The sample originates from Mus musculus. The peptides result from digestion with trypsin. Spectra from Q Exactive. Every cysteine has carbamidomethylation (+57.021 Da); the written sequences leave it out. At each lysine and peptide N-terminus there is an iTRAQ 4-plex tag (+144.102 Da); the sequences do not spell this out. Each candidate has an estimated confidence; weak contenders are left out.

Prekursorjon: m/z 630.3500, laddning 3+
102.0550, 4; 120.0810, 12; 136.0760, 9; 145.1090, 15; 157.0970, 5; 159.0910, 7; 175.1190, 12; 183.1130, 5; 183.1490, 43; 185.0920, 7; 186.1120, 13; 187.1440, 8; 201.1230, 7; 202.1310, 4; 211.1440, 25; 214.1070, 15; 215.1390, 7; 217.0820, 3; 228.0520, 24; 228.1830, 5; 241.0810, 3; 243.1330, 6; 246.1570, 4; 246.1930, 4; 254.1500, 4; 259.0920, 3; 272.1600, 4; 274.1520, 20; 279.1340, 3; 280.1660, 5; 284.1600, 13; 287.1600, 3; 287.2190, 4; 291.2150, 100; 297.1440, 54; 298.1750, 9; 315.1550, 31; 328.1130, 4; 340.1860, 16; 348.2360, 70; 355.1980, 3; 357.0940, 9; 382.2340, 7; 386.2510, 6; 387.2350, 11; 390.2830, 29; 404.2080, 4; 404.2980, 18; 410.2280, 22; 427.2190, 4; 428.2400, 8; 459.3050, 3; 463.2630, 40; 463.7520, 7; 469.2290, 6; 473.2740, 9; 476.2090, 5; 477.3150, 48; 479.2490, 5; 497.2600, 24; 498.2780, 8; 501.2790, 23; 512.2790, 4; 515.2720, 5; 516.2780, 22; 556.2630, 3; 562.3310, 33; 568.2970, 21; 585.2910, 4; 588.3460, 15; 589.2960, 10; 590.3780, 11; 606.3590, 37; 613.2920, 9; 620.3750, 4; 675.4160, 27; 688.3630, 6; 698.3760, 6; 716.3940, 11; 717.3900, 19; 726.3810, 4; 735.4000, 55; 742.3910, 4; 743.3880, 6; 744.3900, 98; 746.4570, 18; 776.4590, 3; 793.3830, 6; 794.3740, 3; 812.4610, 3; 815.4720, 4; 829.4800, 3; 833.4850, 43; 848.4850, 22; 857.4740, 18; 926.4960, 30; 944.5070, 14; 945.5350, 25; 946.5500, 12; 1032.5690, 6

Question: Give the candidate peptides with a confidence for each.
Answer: ELEDLLSPLEESVK [firm]

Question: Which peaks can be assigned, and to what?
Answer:
- 102.06: imm(E)
- 145.11: whole tag
- 246.16: a1
- 274.15: b1
- 280.17: LSP-H2O internal
- 291.22: y1
- 298.18: LSP internal
- 340.19: PLE internal
- 387.24: b2
- 390.28: y2
- 427.22: SPLE internal
- 459.31: y3-H2O
- 469.23: PLEE internal
- 473.27: y7^2
- 477.32: y3
- 516.28: b3
- 556.26: PLEES internal
- 588.35: y4-H2O
- 606.36: y4
- 613.29: b4-H2O
- 716.39: a5
- 717.39: y5-H2O
- 726.38: b5-H2O
- 735.40: y5
- 743.39: y12-NH3^2
- 744.39: b5
- 829.48: a6
- 848.49: y6
- 857.47: b6
- 926.50: b7-H2O
- 944.51: b7
- 945.54: y7
- 1032.57: y8

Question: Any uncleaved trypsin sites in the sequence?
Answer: There are none.

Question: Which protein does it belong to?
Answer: Nuclear pore glycoprotein p62 (Nup62, Q63850), residues 406 to 419.

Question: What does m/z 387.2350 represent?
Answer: The ion at m/z 387.2350 is b2, corresponding to the first 2 residues (EL), charge 1+.